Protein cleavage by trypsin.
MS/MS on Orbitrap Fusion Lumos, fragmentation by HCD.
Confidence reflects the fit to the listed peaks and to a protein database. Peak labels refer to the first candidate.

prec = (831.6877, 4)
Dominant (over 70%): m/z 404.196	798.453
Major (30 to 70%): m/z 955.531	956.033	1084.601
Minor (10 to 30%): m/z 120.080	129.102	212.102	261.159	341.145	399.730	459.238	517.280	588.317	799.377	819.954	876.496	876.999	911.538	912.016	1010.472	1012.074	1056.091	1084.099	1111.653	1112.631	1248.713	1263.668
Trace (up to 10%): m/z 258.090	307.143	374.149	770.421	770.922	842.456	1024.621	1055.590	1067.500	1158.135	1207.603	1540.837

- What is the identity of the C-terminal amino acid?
  Lysine [K].

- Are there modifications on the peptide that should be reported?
  Yes, list carbamidomethylation on C4 and carbamidomethylation on C29.

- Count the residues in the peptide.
  Number of residues: 30.

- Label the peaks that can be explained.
  120.080 (Imm-F) | 129.102 (y1-H2O) | 212.102 (internal PN) | 258.090 (internal C(cam)P) | 307.143 (y2) | 341.145 (internal PNE) | 399.730 (y7^2+) | 404.196 (y3) | 459.238 (b4) | 517.280 (y4) | 588.317 (y5) | 770.421 (y13^2+) | 770.922 (y13^2+ isotope) | 798.453 (y7) | 799.377 (b7) | 819.954 (y14^2+) | 842.456 (y23^3+) | 876.496 (y15^2+) | 876.999 (y15^2+ isotope) | 911.538 (y8) | 912.016 (y16^2+) | 955.531 (y17^2+) | 956.033 (y17^2+ isotope) | 1010.472 (b9) | 1012.074 (y18^2+) | 1024.621 (y9) | 1055.590 (y19^2+) | 1056.091 (y19^2+ isotope) | 1084.099 (y20^2+) | 1084.601 (y20^2+ isotope) | 1111.653 (y10) | 1248.713 (y11)

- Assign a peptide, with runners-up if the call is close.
  1) LKGC(cam)PNEPNFGSLSALVYQHSIIPLALPC(cam)K: 0.99

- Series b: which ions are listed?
  b4, b7 and b9.